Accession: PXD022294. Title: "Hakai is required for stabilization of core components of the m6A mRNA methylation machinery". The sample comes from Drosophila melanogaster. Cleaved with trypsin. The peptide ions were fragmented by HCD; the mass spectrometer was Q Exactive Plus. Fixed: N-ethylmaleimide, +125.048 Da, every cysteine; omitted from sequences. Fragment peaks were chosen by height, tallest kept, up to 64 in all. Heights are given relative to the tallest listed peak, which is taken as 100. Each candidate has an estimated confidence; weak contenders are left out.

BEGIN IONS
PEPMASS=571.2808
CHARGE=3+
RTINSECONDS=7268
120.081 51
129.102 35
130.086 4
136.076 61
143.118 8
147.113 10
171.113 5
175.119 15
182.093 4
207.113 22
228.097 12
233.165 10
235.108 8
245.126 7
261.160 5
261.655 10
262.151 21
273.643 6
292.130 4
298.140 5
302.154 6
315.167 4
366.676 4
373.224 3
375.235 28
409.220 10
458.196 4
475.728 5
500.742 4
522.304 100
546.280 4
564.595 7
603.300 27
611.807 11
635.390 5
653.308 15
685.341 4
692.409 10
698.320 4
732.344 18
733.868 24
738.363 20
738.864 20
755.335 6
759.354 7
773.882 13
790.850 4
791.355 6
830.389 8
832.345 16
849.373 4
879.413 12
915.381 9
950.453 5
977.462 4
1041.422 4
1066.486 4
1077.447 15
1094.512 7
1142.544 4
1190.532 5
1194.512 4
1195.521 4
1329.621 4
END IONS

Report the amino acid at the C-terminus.
Arginine, symbol R.

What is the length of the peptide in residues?
16 amino acid residues.

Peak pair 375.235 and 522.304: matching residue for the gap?
Gap 147.069: phenylalanine (F), residue mass 147.068.

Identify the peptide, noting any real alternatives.
GSTPFKGDDDGIFISR
Confidence in the match: secure, 99%
Alternatives: -

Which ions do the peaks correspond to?
120.081 = immonium F, 143.118 = int(GI-CO), 171.113 = int(GI), 175.119 = y(1), 228.097 = b(3)-H2O, 233.165 = int(IF-CO), 245.126 = y(2)-NH3, 261.160 = int(IF), 261.655 = y(4)++, 262.151 = y(2), 373.224 = int(PFK), 375.235 = y(3), 522.304 = y(4), 611.807 = y(11)++, 635.390 = y(5), 685.341 = y(12)++, 692.409 = y(6), 733.868 = y(13)++, 1077.447 = b(11), 1094.512 = y(10), 1190.532 = b(12)

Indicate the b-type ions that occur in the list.
b11 and b12.